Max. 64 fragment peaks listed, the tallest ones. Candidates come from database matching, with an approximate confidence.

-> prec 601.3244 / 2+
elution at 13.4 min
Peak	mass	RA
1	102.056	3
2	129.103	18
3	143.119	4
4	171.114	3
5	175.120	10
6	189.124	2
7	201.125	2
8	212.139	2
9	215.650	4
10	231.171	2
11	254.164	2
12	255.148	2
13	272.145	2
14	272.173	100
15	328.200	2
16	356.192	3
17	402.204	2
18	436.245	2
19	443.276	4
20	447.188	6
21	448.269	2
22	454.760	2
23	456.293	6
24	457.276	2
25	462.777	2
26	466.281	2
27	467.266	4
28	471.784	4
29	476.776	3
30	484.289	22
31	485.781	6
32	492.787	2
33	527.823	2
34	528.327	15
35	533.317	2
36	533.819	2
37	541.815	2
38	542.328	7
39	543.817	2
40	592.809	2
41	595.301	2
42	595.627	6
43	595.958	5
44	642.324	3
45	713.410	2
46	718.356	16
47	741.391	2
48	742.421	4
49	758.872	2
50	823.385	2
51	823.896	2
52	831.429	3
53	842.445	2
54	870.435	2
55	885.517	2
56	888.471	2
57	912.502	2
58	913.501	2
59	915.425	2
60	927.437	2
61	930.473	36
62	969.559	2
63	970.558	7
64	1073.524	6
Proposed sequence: KGQGIPAYDPR
ID confidence: high
Could also be: none found
Modified residues: none; Formula: C53H84N16O16; Monoisotopic mass: 1200.6251 Da; Precursor mass error: +7.6 ppm; Matched intensity: 60%; Backbone bonds with an ion: 5 of 10; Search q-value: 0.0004; Observed mass: 1200.634 Da
Annotation:
- 143.12: int(GI-CO)
- 171.11: int(GI)
- 175.12: y1+
- 254.16: y2-H2O+
- 255.15: y2-NH3+
- 272.17: y2+
- 356.19: int(GQGI)
- 447.19: int(PAYD)
- 456.29: a5+
- 466.28: b5-H2O+
- 467.27: b5-NH3+
- 484.29: b5+
- 592.81: prec-NH3++
- 718.36: y6+
- 831.43: y7+
- 888.47: y8+
- 930.47: b9+

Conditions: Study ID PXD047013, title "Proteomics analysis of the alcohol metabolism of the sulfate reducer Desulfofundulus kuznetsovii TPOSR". Source species: Desulfofundulus sp. TPOSR. Sample details: strain: TPOSR (DSM 110707); genome: GCF_011393055.1; material: cells; time: mid-exponential phase. The peptides come from proteins digested with trypsin. Spectra were recorded on Orbitrap Exploris 480 using HCD fragmentation.